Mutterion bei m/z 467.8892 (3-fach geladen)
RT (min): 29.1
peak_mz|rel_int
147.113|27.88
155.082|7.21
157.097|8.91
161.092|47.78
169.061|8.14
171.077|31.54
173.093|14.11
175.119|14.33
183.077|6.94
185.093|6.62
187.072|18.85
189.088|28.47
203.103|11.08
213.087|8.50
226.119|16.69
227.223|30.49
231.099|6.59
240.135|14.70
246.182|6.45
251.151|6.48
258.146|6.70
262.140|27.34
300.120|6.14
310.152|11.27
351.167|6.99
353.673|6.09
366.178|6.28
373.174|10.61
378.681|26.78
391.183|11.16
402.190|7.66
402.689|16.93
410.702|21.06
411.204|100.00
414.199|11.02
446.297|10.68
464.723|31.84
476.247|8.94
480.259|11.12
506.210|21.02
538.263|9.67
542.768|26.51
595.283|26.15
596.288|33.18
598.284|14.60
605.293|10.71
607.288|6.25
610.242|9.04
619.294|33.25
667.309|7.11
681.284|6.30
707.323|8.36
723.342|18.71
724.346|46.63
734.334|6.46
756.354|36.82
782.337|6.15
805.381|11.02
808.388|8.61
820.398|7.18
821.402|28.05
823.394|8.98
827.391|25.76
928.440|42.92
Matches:
#1 STEGVTAHLDEDK, 0.99
PTMs: none
Calculated monoisotopic mass: 1400.6420 Da
Matched intensity: 53%
Cleavages seen: 10 of 12
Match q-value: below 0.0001
Protein: Importin-4 isoform X1 (ipo4, A0AC58IRC5)
Position in protein: 629-641
Neutral mass: 1400.646 Da
Stretches of unproven order: S1-T2, G4-V5
Fragment annotation:
m/z 147.113: y1
m/z 262.140: y2
m/z 391.183: y3
m/z 506.210: y4
m/z 619.294: y5
m/z 310.152: y5(2+)
m/z 756.354: y6
m/z 378.681: y6(2+)
m/z 827.391: y7
m/z 414.199: y7(2+)
m/z 928.440: y8
m/z 464.723: y8(2+)
m/z 542.768: y10(2+)
m/z 607.288: y11(2+)
m/z 189.088: b2
m/z 373.174: y3-H2O
m/z 598.284: y11-H2O(2+)
m/z 171.077: b2-H2O
m/z 300.120: b3-H2O
m/z 161.092: a2
m/z 155.082: internal TA-H2O
m/z 157.097: internal GV
m/z 169.061: internal EG-H2O
m/z 173.093: internal TA
m/z 187.072: internal EG
m/z 203.103: internal TE-CO
m/z 213.087: internal TE-H2O
m/z 231.099: internal TE
m/z 240.135: internal GVT-H2O
m/z 251.151: internal HL
m/z 258.146: internal GVT
m/z 366.178: internal HLD
Probably mixed in: IPQDAAYR (2+), giving y1 175.119, y4 480.259, y5 595.283, y6 723.342, y7 820.398

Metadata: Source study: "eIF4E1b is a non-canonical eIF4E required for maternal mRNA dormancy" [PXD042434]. organism=Danio rerio. The protease here was trypsin. The peptide ions were fragmented by HCD.